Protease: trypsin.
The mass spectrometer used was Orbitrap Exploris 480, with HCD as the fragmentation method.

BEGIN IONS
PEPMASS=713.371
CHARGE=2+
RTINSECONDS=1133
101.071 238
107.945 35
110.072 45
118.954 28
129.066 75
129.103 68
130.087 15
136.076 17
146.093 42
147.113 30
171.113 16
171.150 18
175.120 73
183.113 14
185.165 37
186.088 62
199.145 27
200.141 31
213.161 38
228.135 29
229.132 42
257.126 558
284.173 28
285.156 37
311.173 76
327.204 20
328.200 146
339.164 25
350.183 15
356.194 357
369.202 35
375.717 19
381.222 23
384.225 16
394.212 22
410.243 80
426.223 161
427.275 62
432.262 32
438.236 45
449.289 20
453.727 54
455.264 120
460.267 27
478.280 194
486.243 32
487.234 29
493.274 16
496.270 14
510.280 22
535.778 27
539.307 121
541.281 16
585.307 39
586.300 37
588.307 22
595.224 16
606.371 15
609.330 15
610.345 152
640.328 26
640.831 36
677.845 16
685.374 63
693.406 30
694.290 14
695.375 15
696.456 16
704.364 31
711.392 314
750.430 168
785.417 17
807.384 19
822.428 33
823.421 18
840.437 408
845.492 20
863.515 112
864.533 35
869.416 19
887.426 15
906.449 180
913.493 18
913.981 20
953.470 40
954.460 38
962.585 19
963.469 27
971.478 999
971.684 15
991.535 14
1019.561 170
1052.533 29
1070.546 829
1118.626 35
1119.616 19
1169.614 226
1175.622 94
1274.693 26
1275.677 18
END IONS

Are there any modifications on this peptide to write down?
Modifications to report: none.

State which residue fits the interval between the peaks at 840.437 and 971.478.
The spacing comes out at 131.041. That corresponds to methionine (M), residue mass 131.040.

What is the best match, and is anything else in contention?
AGQVVMETALGGHR
Probability: 0.99

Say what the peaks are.
m/z 175.120: y1 +R
m/z 369.202: y3 +GH
m/z 426.223: y4 +G
m/z 539.307: y5 +L
m/z 610.345: y6 +A
m/z 711.392: y7 +T
m/z 840.437: y8 +E
m/z 971.478: y9 +M
m/z 486.243: y9^2+
m/z 1070.546: y10 +V
m/z 535.778: y10^2+
m/z 1169.614: y11 +V
m/z 585.307: y11^2+
m/z 677.845: y13^2+ +GQ
m/z 129.066: b2 +AG
m/z 257.126: b3 +Q
m/z 356.194: b4 +V
m/z 455.264: b5 +V
m/z 586.300: b6 +M
m/z 887.426: b9 +ETA
m/z 822.428: y8-H2O
m/z 953.470: y9-H2O
m/z 1052.533: y10-H2O
m/z 640.831: y12-NH3^2+
m/z 339.164: b4-NH3
m/z 438.236: b5-NH3
m/z 869.416: b9-H2O
m/z 101.071: a2
m/z 229.132: a3
m/z 328.200: a4
m/z 704.364: prec-H2O^2+
m/z 171.113: internal LG
m/z 171.150: internal VV-CO
m/z 186.088: internal GQ
m/z 199.145: internal VV
m/z 200.141: internal QV-CO
m/z 228.135: internal QV
m/z 285.156: internal GQV
m/z 327.204: internal QVV
m/z 384.225: internal GQVV
m/z 110.072: H immonium

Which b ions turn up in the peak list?
b2, b3, b4, b5, b6 and b9.